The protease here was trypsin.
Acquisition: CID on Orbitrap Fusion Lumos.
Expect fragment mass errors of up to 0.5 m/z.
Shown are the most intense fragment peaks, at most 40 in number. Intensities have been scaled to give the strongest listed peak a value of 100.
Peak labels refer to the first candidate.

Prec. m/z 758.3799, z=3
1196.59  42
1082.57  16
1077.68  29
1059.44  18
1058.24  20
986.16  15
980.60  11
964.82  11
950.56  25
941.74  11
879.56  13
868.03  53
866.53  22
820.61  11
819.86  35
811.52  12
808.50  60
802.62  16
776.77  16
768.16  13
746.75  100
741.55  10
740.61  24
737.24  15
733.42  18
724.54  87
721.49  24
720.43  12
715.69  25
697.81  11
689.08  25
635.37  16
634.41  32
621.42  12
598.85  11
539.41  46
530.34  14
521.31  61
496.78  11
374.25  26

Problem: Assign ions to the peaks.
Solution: 374.25 (y3), 521.31 (y4), 634.41 (y5), 721.49 (y6), 808.50 (y7), 879.56 (y8), 980.60 (y9), 1077.68 (y10), 539.41 (y10²⁺), 621.42 (b3), 866.53 (b6), 1082.57 (b8), 1196.59 (b9), 598.85 (b9²⁺), 697.81 (b11²⁺), 733.42 (b12²⁺), 776.77 (b13²⁺), 950.56 (b16²⁺), 986.16 (b17²⁺), 530.34 (y10-H2O²⁺), 689.08 (b11-H2O²⁺), 724.54 (b12-H2O²⁺), 768.16 (b13-H2O²⁺), 811.52 (b14-H2O²⁺), 868.03 (b15-H2O²⁺), 941.74 (b16-H2O²⁺), 635.37 (y5 13C)

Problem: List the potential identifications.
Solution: [TMT6plex]-DYLSSATDNPTASSLFAQR
Estimated probability: 0.99

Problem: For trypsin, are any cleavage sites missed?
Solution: It has none.

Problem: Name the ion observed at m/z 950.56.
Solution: That's b16²⁺ at m/z 950.56, in other words the first 16 residues (DYLSSATDNPTASSLF), charge 2+.

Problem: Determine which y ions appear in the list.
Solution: y3, y4, y5, y6, y7, y8, y9 and y10.